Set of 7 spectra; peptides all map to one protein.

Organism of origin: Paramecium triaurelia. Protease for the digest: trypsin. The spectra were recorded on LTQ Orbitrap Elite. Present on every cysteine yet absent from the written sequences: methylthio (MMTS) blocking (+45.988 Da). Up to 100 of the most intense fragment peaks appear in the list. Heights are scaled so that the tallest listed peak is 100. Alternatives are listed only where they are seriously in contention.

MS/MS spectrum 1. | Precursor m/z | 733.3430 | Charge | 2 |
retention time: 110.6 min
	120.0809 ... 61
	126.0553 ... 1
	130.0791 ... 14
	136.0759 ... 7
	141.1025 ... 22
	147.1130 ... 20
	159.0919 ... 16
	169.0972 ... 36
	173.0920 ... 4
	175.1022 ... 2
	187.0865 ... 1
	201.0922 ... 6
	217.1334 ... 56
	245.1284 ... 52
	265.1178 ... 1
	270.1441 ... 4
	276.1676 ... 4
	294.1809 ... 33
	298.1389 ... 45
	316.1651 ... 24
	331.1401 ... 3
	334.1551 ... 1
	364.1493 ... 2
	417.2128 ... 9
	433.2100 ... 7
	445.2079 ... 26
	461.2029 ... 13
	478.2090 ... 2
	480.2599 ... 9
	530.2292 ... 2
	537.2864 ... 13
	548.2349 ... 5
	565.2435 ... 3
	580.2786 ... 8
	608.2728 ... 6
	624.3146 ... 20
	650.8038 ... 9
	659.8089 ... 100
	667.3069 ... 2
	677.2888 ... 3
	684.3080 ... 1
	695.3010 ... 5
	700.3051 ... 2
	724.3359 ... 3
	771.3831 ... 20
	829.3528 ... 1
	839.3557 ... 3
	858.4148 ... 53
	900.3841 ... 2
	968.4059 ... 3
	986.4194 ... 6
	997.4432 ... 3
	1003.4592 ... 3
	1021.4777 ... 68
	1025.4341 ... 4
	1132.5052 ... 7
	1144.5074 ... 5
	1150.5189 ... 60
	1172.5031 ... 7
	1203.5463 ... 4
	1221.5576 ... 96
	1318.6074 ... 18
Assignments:
y1 147.1130
y2 294.1809
y3 480.2599
y4 537.2864
y5 624.3146
y6 771.3831
y10 1221.5576
y11 1318.6074
y11^2+ 659.8089
b2 245.1284
b4 461.2029
b6 695.3010
b9 986.4194
b10 1172.5031
y10-H2O 1203.5463
y11-H2O^2+ 650.8038
b6-H2O 677.2888
b9-H2O 968.4059
a2 217.1334
a4 433.2100
a6 667.3069
a10 1144.5074
parent-H2O^2+ 724.3359
int. SGW 331.1401
int. WF 334.1551
int. EYA 364.1493
int. FSGW 478.2090
int. PSEYA 548.2349
imm(F) 120.0809
imm(Y) 136.0759
imm(W) 159.0919
Candidate: FPSEYAFSGWFK
ID confidence: 99%

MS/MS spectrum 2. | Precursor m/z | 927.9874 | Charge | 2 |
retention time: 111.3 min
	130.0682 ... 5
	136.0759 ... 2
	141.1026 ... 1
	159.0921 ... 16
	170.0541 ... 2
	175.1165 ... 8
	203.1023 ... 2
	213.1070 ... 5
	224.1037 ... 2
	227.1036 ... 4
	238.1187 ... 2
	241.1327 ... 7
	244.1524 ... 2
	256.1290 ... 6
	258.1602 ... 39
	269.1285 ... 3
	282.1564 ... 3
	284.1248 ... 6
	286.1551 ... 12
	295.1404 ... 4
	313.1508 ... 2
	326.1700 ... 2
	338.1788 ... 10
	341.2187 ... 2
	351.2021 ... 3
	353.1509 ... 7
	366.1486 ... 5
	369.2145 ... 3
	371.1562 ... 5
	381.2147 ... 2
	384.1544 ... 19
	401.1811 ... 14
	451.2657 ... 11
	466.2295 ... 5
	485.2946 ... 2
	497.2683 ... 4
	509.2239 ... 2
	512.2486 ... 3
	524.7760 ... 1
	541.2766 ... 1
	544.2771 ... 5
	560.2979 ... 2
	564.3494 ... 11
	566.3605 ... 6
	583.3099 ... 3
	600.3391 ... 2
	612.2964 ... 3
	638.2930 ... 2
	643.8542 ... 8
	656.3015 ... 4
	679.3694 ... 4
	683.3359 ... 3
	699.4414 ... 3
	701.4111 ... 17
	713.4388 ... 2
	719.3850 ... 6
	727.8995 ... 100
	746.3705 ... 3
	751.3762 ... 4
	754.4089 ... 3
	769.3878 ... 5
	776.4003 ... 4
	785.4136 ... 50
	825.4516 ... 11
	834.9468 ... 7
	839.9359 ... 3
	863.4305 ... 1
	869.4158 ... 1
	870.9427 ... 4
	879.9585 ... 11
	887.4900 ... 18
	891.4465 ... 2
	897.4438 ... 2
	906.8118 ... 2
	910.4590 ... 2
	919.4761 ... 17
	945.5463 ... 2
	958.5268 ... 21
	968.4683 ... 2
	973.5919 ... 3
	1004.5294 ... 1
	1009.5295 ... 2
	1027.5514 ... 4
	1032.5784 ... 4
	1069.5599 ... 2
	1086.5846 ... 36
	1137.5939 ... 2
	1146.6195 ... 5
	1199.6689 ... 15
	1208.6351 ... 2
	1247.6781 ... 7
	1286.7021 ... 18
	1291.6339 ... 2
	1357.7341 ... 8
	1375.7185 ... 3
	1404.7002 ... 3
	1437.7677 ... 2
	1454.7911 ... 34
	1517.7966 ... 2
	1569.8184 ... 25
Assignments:
y1 175.1165
y2 338.1788
y3 451.2657
y4 564.3494
y5 701.4111
y6 887.4900
y7 958.5268
y8 1086.5846
y9 1199.6689
y9^2+ 600.3391
y10 1286.7021
y10^2+ 643.8542
y11 1357.7341
y11^2+ 679.3694
y12 1454.7911
y12^2+ 727.8995
y13 1569.8184
y13^2+ 785.4136
y14^2+ 834.9468
b2 286.1551
b3 401.1811
b6 656.3015
b7 769.3878
b8 897.4438
b11 1291.6339
b12 1404.7002
b13 1517.7966
y8-NH3 1069.5599
y12-NH3 1437.7677
y12-NH3^2+ 719.3850
y13-H2O^2+ 776.4003
b6-H2O 638.2930
b7-H2O 751.3762
a2 258.1602
parent-NH3^2+ 919.4761
int. PAS-H2O 238.1187
int. PAS 256.1290
int. DPA 284.1248
int. PASI 369.2145
int. DPAS 371.1562
int. PASIQ 497.2683
imm(Y) 136.0759
imm(W) 159.0921
Candidate: WVDPASIQAWHLLYR
ID confidence: 99%

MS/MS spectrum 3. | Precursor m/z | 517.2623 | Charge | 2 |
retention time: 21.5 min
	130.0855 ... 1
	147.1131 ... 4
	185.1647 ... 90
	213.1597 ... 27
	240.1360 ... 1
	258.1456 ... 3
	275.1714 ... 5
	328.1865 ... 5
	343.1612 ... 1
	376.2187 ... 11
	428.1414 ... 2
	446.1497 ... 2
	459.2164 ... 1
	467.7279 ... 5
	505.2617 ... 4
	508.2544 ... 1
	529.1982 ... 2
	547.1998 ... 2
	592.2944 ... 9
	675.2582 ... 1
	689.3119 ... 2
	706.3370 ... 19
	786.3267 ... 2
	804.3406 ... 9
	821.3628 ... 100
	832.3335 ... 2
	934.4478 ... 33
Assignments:
y1 147.1131
y2 275.1714
y3 376.2187
y4 505.2617
y5 592.2944
y6 706.3370
y7 821.3628
y8 934.4478
y8^2+ 467.7279
b2 213.1597
b3 328.1865
y1-NH3 130.0855
y2-NH3 258.1456
y6-NH3 689.3119
y7-NH3 804.3406
y8-NH3^2+ 459.2164
a2 185.1647
parent-H2O^2+ 508.2544
int. LDN 343.1612
int. DNSE 446.1497
Candidate: VLDNSETQK
ID confidence: 99%

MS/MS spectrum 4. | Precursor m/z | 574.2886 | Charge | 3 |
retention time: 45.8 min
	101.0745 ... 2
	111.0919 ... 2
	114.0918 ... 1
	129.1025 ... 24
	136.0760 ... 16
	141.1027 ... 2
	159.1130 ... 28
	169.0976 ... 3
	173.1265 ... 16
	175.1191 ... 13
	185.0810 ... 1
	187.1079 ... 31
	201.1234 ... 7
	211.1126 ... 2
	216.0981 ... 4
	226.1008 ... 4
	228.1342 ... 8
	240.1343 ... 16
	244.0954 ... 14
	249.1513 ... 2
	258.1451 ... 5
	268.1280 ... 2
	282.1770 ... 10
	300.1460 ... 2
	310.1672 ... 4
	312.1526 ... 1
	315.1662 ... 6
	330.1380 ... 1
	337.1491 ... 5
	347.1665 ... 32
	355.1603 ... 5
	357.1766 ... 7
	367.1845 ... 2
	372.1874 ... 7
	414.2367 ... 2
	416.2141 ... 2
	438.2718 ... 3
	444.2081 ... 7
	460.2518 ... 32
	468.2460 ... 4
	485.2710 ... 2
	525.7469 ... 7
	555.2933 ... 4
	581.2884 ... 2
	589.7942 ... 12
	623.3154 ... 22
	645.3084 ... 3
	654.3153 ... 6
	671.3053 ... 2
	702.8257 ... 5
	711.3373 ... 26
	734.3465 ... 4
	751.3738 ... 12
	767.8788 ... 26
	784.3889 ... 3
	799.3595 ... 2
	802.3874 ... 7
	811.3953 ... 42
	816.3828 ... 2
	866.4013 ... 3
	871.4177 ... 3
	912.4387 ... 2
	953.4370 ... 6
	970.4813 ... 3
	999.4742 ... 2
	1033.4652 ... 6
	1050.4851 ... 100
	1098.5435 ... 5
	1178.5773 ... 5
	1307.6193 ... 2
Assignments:
y1 175.1191
y3 347.1665
y4 460.2518
y5 623.3154
y6 751.3738
y7 866.4013
y8 953.4370
y9 1050.4851
y9^2+ 525.7469
y10 1178.5773
y10^2+ 589.7942
y11 1307.6193
y11^2+ 654.3153
y12^2+ 711.3373
y13^2+ 767.8788
y14^2+ 811.3953
b2 187.1079
b4 414.2367
b9 970.4813
b10 1098.5435
y3-NH3 330.1380
y6-NH3 734.3465
y6-H2O^2+ 367.1845
y9-NH3 1033.4652
y11-H2O^2+ 645.3084
y12-NH3^2+ 702.8257
y14-H2O^2+ 802.3874
b2-H2O 169.0976
a2 159.1130
int. SL 201.1234
int. NE-CO 216.0981
int. LN 228.1342
int. EK-H2O 240.1343
int. NE 244.0954
int. EK 258.1451
int. SLN 315.1662
int. LNE 357.1766
int. NEK 372.1874
int. SLNE 444.2081
int. LNEK 485.2710
imm(Y) 136.0760
Candidate: VSLNEKPSDQYLGDR
ID confidence: 99%

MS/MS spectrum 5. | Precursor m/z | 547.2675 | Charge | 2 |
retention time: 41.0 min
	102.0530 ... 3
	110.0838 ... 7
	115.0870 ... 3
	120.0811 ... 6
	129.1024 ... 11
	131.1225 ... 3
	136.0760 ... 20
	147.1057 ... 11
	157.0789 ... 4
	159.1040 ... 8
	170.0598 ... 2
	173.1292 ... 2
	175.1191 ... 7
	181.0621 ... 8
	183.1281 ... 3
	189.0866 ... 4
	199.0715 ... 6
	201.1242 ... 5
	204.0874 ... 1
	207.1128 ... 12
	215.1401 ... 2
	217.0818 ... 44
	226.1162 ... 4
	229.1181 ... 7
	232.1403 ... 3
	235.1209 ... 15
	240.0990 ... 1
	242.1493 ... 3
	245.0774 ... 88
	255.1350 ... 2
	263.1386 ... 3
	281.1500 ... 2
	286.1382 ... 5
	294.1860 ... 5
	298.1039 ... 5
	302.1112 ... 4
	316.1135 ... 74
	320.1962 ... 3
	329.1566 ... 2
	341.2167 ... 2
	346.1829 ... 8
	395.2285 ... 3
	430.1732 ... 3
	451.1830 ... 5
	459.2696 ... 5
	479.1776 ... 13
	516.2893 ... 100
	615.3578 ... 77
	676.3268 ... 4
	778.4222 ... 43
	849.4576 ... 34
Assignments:
y1 175.1191
y2 232.1403
y3 346.1829
y4 459.2696
y5 516.2893
y6 615.3578
y7 778.4222
y8 849.4576
b2 245.0774
b3 316.1135
b4 479.1776
y3-NH3 329.1566
b3-H2O 298.1039
a2 217.0818
a4 451.1830
int. YV 263.1386
imm(Y) 136.0760
Candidate: DEAYVGLNGR
ID confidence: 99%

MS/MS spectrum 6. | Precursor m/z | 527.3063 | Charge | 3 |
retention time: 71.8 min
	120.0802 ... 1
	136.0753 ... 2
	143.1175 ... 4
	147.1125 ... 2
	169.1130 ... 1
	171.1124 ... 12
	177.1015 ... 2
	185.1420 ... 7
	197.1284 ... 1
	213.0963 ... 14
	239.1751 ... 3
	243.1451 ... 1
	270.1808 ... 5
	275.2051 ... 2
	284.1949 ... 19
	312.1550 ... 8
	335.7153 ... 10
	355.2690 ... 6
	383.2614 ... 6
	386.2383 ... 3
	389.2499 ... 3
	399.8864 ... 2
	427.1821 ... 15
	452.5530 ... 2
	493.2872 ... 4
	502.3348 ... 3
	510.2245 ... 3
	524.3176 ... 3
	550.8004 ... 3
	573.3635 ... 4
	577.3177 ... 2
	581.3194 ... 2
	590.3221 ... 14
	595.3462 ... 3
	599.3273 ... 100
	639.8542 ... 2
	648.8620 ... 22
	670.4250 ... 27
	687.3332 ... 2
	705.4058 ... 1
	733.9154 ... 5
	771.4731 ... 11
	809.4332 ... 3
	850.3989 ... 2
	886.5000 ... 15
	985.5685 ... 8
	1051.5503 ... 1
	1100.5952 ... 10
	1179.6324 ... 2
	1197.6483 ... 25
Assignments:
y1 147.1125
y2 275.2051
y3 389.2499
y10 1100.5952
y10^2+ 550.8004
y11 1197.6483
y11^2+ 599.3273
y12^2+ 648.8620
y13^2+ 705.4058
y14^2+ 733.9154
b2 171.1124
b3 284.1949
b4 383.2614
y11-H2O 1179.6324
y11-H2O^2+ 590.3221
y12-H2O^2+ 639.8542
a2 143.1175
a4 355.2690
int. VP 197.1284
int. NK 243.1451
int. GIV 270.1808
Candidate: LGIVPEVDTPAVNKK
ID confidence: 99%

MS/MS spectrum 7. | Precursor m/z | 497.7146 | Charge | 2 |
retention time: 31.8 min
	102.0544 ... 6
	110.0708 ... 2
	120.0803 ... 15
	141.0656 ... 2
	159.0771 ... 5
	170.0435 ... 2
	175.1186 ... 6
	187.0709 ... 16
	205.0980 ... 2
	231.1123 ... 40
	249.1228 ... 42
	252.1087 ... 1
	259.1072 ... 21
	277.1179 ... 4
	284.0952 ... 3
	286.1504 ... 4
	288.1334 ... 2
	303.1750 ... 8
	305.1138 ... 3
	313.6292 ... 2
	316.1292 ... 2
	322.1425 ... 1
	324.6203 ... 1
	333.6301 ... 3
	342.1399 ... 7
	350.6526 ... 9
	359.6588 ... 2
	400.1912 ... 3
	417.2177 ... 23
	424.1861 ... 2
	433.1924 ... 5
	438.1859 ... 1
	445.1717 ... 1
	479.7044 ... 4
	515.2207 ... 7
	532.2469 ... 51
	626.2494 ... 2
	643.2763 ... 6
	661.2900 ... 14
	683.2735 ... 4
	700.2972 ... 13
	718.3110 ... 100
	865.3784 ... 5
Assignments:
y1 175.1186
y2 303.1750
y3 417.2177
y4 532.2469
y5 661.2900
y6 718.3110
y6^2+ 359.6588
y7 865.3784
y7^2+ 433.1924
b2 277.1179
y2-NH3 286.1504
y3-NH3 400.1912
y4-NH3 515.2207
y5-H2O 643.2763
y5-H2O^2+ 322.1425
y6-H2O 700.2972
y6-H2O^2+ 350.6526
y7-H2O^2+ 424.1861
b2-H2O 259.1072
b3-H2O 316.1292
b4-H2O 445.1717
a1 102.0544
a2 249.1228
int. GE-CO 159.0771
int. GE 187.0709
int. FG 205.0980
imm(F) 120.0803
Candidate: EFGEDNQR
ID confidence: 99%

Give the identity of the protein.
Uncharacterized protein (POCTA_138.1.T0030431, A0A8S1RZB4, Paramecium octaurelia).